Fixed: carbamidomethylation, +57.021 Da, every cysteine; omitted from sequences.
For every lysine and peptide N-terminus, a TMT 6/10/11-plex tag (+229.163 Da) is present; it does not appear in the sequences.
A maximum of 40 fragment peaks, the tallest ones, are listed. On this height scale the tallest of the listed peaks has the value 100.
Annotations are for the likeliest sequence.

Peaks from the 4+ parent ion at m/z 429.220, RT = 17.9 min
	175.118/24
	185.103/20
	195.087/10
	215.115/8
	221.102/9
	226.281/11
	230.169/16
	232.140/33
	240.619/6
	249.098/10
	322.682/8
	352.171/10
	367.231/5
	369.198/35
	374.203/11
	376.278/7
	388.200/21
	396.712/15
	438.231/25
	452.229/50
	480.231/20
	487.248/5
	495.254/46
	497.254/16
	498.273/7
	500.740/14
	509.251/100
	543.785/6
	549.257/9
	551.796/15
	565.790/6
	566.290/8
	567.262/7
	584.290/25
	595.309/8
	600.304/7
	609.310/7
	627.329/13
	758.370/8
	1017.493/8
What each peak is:
ion	m/z
b6++	509.25
b5++	452.23
y3	369.20
y2	232.14
y5	584.29
y1	175.12
b4++	388.20
y3++	185.10
y4-NH3	480.23
whole tag	230.17
y4	497.25
b6-NH3++	500.74
b3-NH3	627.33
y3-NH3	352.17
int. HG	195.09
y2-NH3	215.12
b3++	322.68
b4-NH3	758.37
b6	1017.49
b8-H2O++	600.30
y5-NH3	567.26
b8++	609.31
y4-NH3++	240.62
b7++	565.79
Peptide candidates:
- EREMQNLSQHGR [99%]
Modifications: only the fixed ones | Explained intensity: 71% | Cleavages seen: 9 of 11 | Protein's organism: Homo sapiens

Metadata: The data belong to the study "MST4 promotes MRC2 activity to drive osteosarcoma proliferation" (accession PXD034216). The sample was taken from Homo sapiens. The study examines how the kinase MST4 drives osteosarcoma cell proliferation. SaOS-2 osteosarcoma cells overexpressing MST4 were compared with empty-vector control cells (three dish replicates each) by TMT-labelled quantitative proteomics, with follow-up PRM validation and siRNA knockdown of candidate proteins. The sample: strain: SaOS-2; material: osteosarcoma cells; tmt mix: MST4 overexpression and empty vector control, three replicates each. Digestion: trypsin. The instrument in this experiment was Orbitrap Fusion; ions were fragmented by HCD.